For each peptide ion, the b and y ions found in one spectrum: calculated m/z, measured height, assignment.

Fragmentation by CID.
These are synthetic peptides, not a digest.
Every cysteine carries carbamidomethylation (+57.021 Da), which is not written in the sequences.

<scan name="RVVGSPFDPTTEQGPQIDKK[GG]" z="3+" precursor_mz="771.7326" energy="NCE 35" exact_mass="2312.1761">
<productMz>252.64 256.18 261.16 355.25 372.21 389.25 412.27 421.74 429.73 450.25 478.25 499.30 504.28 514.28 528.78 579.30 596.35 617.36 629.33 643.82 707.85 728.38 736.36 743.42 745.42 785.89 842.47 848.92 858.45 859.42 899.49 905.46 907.95 955.50 962.97 979.98 1027.02 1027.55 1029.51 1056.55 1156.60 1157.59 1257.64 1286.64 1358.69 1414.70 1455.74 1471.72</productMz>
<i>1 1 7 3 1 14 2 11 3 4 3 16 22 3 2 3 2 14 7 6 7 100 23 13 6 4 26 9 81 32 41 15 3 3 12 3 4 14 2 9 5 7 5 7 1 6 2 5</i>
<assignment>"y3++" "b2" "y1" "b3" "b7++" "y2" "b4" "y6++" "b8++" "y7++" "b9++" "b5" "y3" "y8++" "b10++" "b11++" "b6" "y4" "y10++" "b12++" "b13++" "y12++" "b14++" "b7" "y5" "y13++" "y6" "b16++" "b8" "y14++" "y7" "b17++" "y15++" "b9" "b18++" "y17++" "b19++" "y8" "y18++" "b10" "y9" "b11" "y10" "b12" "y11" "b13" "y12" "b14"</assignment>
</scan>

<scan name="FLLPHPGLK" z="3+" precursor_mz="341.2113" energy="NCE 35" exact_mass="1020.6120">
<productMz>207.64 261.16 276.17 304.68 324.70 374.24 381.72 414.27 437.78 438.26 551.33 608.36 648.38</productMz>
<i>6 24 21 6 25 2 100 7 10 6 3 1 5</i>
<assignment>"y4++" "b2" "y5++" "b5++" "y6++" "b3" "b7++" "y4" "y8++" "b8++" "y5" "b5" "y6"</assignment>
</scan>

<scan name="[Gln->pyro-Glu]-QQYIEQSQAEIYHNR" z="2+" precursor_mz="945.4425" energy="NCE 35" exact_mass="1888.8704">
<productMz>289.16 403.16 426.22 515.76 516.25 559.27 589.28 623.30 645.29 687.82 702.37 744.37 773.35 801.37 825.90 831.41 858.39 860.38 889.93 902.45 988.44 1030.51 1059.47 1117.54 1188.52 1245.60 1301.60 1374.64 1464.66 1487.72 1601.72 1715.77</productMz>
<i>8 52 30 2 33 2 100 7 20 19 64 19 8 1 12 45 2 31 2 58 4 28 47 79 12 47 6 44 2 3 15 6</i>
<assignment>"y2" "b3" "y3" "y8++" "b4" "y9++" "y4" "y10++" "b5" "y11++" "y5" "y12++" "b6" "b13++" "y13++" "y6" "b14++" "b7" "y14++" "y7" "b8" "y8" "b9" "y9" "b10" "y10" "b11" "y11" "b12" "y12" "b13" "b14"</assignment>
</scan>

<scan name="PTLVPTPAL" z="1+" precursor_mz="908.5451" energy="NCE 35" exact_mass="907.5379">
<productMz>300.19 312.19 401.24 411.26 498.29 508.31 597.36 609.36 710.44 777.45</productMz>
<i>36 3 2 16 100 2 8 22 2 16</i>
<assignment>"y3" "b3" "y4" "b4" "y5" "b5" "y6" "b6" "y7" "b8"</assignment>
</scan>

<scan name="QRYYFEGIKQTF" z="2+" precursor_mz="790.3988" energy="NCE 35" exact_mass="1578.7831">
<productMz>395.19 523.29 593.31 611.29 636.37 648.32 657.34 693.39 707.86 726.37 758.36 822.44 887.40 944.43 969.50 1057.51 1185.61 1295.63</productMz>
<i>8 46 4 12 4 46 100 29 42 4 29 4 42 12 8 88 79 4</i>
<assignment>"y3" "y4" "b9++" "b4" "y5" "y10++" "b10++" "y6" "b11++" "y11++" "b5" "y7" "b6" "b7" "y8" "b8" "b9" "y10"</assignment>
</scan>

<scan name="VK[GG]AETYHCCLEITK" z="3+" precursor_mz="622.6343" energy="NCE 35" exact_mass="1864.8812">
<productMz>248.16 271.65 342.21 361.24 413.25 462.22 472.24 490.29 530.75 542.29 552.25 603.37 612.28 643.34 662.80 688.81 727.33 753.33 762.84 763.40 806.40 809.87 860.40 883.91 923.43 943.46 1060.49</productMz>
<i>4 1 7 5 2 2 7 2 9 3 2 27 3 2 14 3 15 22 100 73 6 11 5 11 14 2 3</i>
<assignment>"y2" "b4++" "b2" "y3" "b3" "y7++" "b7++" "y4" "y8++" "b4" "b8++" "y5" "y9++" "b5" "y10++" "b10++" "y11++" "b11++" "y12++" "y6" "b6" "b12++" "b13++" "y13++" "y7" "b7" "y8"</assignment>
</scan>

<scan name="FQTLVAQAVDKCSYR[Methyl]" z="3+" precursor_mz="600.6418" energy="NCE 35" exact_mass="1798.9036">
<productMz>276.13 364.18 377.18 421.69 471.23 490.27 506.75 570.78 589.33 606.30 655.83 712.37 727.36 762.90 826.92 842.38</productMz>
<i>18 2 3 2 2 1 3 2 97 4 17 28 2 100 4 1</i>
<assignment>"b2" "y5++" "b3" "y6++" "y7++" "b4" "y8++" "y9++" "b5" "y10++" "y11++" "y12++" "y5" "y13++" "y14++" "y6"</assignment>
</scan>

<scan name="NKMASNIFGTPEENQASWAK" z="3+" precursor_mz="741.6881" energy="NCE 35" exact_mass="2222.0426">
<productMz>218.15 243.15 345.68 374.19 380.19 402.70 404.23 445.22 453.73 467.22 482.24 491.26 532.25 532.76 562.30 580.27 581.29 630.80 646.30 659.31 690.36 710.33 732.84 759.38 767.35 789.38 804.40 831.38 846.40 866.90 889.92 906.45 910.42 925.44 933.44 963.47 990.96 1003.46 1038.98 1055.01 1062.49 1064.52 1159.54 1161.57 1317.61</productMz>
<i>2 3 3 5 1 2 8 5 4 3 4 12 2 24 11 100 9 10 8 16 6 14 48 21 3 6 9 11 6 4 3 25 6 4 9 11 9 7 8 2 8 30 30 4 3</i>
<assignment>"y2" "b2" "y6++" "b3" "b7++" "y7++" "y3" "b4" "b8++" "y8++" "b9++" "y4" "b5" "b10++" "y5" "y10++" "b11++" "y11++" "b6" "y12++" "y6" "b13++" "y13++" "b7" "b14++" "y14++" "y7" "b15++" "y15++" "b16++" "y16++" "b8" "b17++" "y17++" "y8" "b9" "y18++" "b18++" "b19++" "y19++" "y9" "b10" "y10" "b11" "y12"</assignment>
</scan>

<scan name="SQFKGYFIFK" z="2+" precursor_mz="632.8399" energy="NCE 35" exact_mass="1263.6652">
<productMz>216.10 294.18 356.18 359.20 363.17 387.71 407.27 429.71 451.76 486.25 491.26 525.29 548.28 554.33 559.79 589.32 711.35 717.40 774.42 858.41 902.51 971.50 1049.58 1118.57</productMz>
<i>24 39 2 2 18 5 11 2 3 7 5 39 10 16 11 17 8 15 100 16 44 43 60 25</i>
<assignment>"b2" "y2" "b6++" "y5++" "b3" "y6++" "y3" "b7++" "y7++" "b8++" "b4" "y8++" "b5" "y4" "b9++" "y9++" "b6" "y5" "y6" "b7" "y7" "b8" "y8" "b9"</assignment>
</scan>

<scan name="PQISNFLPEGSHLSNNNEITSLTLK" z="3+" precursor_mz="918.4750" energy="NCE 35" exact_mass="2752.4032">
<productMz>339.20 361.24 426.23 474.33 540.28 561.36 654.32 662.41 667.35 687.35 710.86 723.89 754.38 775.49 792.42 800.43 811.40 835.94 864.45 868.42 897.48 904.53 925.45 977.50 989.97 1018.58 1026.53 1046.51 1083.55 1097.03 1107.57 1132.62 1140.55 1164.60 1170.58 1197.09 1208.11 1246.66 1247.61 1264.65 1307.64 1328.68 1333.70 1446.78 1583.84 1953.99</productMz>
<i>6 2 2 2 3 3 10 5 2 6 3 1 3 5 3 9 3 3 13 2 6 3 1 100 2 3 4 3 3 2 18 4 1 15 2 1 59 6 6 64 2 2 14 5 1 1</i>
<assignment>"b3" "y3" "b4" "y4" "b5" "y5" "b12++" "y6" "y12++" "b6" "b13++" "y13++" "b14++" "y7" "y14++" "b7" "b15++" "y15++" "y16++" "b16++" "b8" "y8" "b17++" "y18++" "b18++" "y9" "b9" "b19++" "b10" "b20++" "y20++" "y10" "b21++" "y21++" "b11" "b22++" "y22++" "y11" "b23++" "y23++" "b12" "y24++" "y12" "y13" "y14" "y18"</assignment>
</scan>